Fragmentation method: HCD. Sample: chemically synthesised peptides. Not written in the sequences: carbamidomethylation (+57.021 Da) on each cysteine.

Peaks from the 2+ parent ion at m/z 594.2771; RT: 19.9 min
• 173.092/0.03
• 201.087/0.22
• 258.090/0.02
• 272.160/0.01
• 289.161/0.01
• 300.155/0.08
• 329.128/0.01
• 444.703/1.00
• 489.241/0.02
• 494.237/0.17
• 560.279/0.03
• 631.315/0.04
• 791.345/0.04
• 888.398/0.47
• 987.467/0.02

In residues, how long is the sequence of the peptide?
It contains 12 residues.

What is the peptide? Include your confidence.
AEVPCAAAEGGR - secure

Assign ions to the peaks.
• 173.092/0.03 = a2
• 201.087/0.22 = b2
• 258.090/0.02 = int PC
• 272.160/0.01 = a3
• 289.161/0.01 = y3
• 300.155/0.08 = b3
• 329.128/0.01 = int PCA
• 444.703/1.00 = y9^2
• 489.241/0.02 = y5
• 494.237/0.17 = y10^2
• 560.279/0.03 = y6
• 631.315/0.04 = y7
• 791.345/0.04 = y8
• 888.398/0.47 = y9
• 987.467/0.02 = y10

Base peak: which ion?
Ion: y9^2. m/z: 444.703. Corresponds to the last 9 residues (PCAAAEGGR), charge 2+.

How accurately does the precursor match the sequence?
m/z (calc) = 594.2773; error = -0.4 ppm.

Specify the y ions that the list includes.
y3, y5, y6, y7, y8, y9 and y10.

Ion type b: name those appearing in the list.
b2 and b3.